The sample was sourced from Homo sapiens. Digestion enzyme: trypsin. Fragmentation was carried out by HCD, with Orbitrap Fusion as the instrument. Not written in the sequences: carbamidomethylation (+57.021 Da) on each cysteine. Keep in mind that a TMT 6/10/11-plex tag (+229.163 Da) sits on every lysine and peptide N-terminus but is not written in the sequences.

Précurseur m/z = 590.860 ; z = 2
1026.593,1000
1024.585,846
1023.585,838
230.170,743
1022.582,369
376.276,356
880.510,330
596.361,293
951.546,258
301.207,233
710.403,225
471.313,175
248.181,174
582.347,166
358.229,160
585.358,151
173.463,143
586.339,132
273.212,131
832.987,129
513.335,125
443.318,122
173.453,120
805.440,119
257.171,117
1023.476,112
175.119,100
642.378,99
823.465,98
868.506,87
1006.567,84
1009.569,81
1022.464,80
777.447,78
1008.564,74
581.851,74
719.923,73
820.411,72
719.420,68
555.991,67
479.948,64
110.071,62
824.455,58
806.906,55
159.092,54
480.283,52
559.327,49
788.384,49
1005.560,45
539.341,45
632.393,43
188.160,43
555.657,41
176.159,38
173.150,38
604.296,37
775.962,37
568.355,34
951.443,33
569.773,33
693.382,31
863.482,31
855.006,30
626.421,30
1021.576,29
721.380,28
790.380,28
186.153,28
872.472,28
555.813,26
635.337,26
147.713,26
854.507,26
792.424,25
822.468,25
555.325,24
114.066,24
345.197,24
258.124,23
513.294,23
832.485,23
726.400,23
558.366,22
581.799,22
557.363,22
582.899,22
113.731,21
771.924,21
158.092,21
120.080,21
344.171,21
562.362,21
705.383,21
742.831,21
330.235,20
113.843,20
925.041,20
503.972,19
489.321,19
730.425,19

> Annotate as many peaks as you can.
m/z 376.276: y1
m/z 539.341: y2
m/z 596.361: y3
m/z 710.403: y4
m/z 880.510: y6
m/z 301.207: b1
m/z 358.229: b2
m/z 471.313: b3
m/z 585.358: b4
m/z 642.378: b5
m/z 805.440: b6
m/z 693.382: y4-NH3
m/z 863.482: y6-NH3
m/z 273.212: a1
m/z 330.235: a2
m/z 443.318: a3
m/z 557.363: a4
m/z 777.447: a6
m/z 581.851: parent-H2O++
m/z 582.347: parent-NH3++
m/z 230.170: whole tag

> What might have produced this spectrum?
- AGLNGYK, probability 99%

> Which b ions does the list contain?
b1, b2, b3, b4, b5 and b6.

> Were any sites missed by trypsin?
Zero.

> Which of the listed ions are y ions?
y1, y2, y3, y4 and y6.

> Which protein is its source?
Sperm acrosome-associated protein 5 (SPACA5, Q96QH8), residues 36 to 42.